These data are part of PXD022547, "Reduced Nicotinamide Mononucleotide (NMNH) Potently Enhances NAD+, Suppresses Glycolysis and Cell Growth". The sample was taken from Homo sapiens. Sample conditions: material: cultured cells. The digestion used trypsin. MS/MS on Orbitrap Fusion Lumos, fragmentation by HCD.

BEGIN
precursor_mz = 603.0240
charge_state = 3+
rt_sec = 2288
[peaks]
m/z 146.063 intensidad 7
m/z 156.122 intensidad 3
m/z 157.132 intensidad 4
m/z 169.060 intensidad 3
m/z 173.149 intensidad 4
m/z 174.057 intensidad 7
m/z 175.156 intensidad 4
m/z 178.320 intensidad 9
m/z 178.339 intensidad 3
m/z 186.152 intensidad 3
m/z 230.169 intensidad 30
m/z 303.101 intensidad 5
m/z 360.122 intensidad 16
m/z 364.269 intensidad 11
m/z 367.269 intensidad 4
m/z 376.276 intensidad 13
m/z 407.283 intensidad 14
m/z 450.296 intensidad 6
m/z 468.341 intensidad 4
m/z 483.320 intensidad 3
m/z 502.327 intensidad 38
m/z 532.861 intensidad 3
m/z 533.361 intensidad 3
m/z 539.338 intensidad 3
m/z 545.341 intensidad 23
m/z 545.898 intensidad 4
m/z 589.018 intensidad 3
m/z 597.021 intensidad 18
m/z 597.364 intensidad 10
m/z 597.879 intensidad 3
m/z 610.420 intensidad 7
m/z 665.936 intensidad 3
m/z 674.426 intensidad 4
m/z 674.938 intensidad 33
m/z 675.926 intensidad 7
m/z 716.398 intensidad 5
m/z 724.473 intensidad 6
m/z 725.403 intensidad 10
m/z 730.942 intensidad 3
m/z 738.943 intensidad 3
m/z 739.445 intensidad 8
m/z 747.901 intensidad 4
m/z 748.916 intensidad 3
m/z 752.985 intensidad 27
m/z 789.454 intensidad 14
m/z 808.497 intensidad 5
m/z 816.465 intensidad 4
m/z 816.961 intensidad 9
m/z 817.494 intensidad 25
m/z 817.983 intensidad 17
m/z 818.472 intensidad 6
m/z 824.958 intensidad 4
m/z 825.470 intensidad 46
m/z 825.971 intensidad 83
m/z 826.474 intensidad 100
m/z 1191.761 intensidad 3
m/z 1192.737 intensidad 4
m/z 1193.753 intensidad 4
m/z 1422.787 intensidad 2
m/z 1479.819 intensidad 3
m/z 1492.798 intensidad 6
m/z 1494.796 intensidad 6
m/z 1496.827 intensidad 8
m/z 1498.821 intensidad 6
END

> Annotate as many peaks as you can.
376.276 [y1+ +K(tmt)]; 367.269 [y2++ +K(tmt)]; 545.898 [y3++ +K(tmt)]; 610.420 [y4++ +E]; 674.938 [y5++ +E]; 724.473 [y6++ +V]; 483.320 [y6+++]; 752.985 [y7++ +G]; 502.327 [y7+++]; 545.341 [y8+++ +E]; 174.057 [b1+ +(ac)-M]; 303.101 [b2+ +E]; 360.122 [b3+ +G]; 716.398 [b8++]; 665.936 [y5-H2O++]; 808.497 [y8-H2O++]; 146.063 [a1+]; 597.021 [precursor-H2O+++]; 230.169 [whole tag]

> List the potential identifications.
(ac)-MEGVEEK(tmt)K(tmt)K(tmt) [almost certain]